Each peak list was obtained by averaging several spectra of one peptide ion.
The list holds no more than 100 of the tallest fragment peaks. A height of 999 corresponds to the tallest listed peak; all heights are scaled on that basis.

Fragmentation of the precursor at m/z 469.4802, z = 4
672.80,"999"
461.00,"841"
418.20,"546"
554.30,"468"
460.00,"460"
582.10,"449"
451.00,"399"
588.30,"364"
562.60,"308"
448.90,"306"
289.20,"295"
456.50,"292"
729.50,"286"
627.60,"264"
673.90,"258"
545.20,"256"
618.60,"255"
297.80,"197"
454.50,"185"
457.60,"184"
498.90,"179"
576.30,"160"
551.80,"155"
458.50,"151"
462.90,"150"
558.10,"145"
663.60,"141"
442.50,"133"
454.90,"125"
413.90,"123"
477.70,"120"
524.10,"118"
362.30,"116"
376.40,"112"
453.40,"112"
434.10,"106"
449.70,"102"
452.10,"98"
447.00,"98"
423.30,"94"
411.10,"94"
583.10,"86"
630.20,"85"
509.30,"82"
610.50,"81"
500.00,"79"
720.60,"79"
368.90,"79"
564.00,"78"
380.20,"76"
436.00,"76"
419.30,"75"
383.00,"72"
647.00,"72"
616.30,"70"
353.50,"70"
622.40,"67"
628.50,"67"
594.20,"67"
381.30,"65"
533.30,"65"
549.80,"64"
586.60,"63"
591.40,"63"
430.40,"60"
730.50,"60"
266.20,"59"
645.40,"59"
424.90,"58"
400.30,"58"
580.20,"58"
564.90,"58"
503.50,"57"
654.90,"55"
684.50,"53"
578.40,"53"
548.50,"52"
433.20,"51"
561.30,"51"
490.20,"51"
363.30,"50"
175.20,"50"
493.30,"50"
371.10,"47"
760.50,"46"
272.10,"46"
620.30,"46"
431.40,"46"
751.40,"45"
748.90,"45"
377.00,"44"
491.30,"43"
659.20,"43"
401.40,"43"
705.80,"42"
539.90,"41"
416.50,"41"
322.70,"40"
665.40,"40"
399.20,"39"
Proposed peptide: LEHEIEQVHDNIENR (99%)
Modifications: none | Elemental formula: C78H123N25O29 | Monoisotopic mass: 1873.8919 Da | Share of listed intensity explained: 34% | Organism: Schizosaccharomyces pombe | Order not shown by the fragments: V8-H9
Identified fragments: [(175.20, "y1"), (289.20, "y2"), (418.20, "y3"), (645.40, "y5"), (760.50, "y6"), (498.90, "y8²⁺"), (562.60, "y9²⁺"), (627.60, "y10²⁺"), (456.50, "y11³⁺"), (545.20, "y13³⁺"), (588.30, "y14³⁺"), (380.20, "b3"), (509.30, "b4"), (622.40, "b5"), (751.40, "b6"), (376.40, "b6²⁺"), (672.80, "b11²⁺"), (729.50, "b12²⁺"), (448.90, "b11³⁺ or y7²⁺"), (419.30, "y3 13C")]

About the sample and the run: The sample is from Schizosaccharomyces pombe. The technique used to fragment the peptides was CID. Expect fragment mass errors of up to 0.5 m/z.